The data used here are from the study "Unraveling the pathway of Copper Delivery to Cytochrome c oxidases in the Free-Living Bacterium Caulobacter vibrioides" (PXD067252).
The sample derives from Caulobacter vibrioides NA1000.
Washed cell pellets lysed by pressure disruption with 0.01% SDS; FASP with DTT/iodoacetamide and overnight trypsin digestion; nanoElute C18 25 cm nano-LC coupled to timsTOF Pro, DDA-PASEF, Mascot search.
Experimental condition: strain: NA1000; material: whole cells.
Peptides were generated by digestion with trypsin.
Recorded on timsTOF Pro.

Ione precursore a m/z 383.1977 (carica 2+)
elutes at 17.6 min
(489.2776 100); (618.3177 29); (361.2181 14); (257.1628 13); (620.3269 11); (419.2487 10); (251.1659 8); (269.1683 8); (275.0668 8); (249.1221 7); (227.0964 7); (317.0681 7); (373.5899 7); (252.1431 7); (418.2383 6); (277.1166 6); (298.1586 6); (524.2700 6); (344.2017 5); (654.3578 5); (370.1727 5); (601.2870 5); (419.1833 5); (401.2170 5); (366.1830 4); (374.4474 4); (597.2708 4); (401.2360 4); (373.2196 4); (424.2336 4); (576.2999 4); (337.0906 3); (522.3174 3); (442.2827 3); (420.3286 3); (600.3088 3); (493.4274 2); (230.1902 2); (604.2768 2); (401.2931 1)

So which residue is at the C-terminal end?
R, that is, arginine.

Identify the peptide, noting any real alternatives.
{"FEAGSVR": "99%"}

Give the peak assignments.
361.2181 = y3, 418.2383 = y4, 489.2776 = y5, 618.3177 = y6, 277.1166 = b2, 257.1628 = y2-17, 401.2170 = y4-17, 600.3088 = y6-18, 601.2870 = y6-17, 249.1221 = a2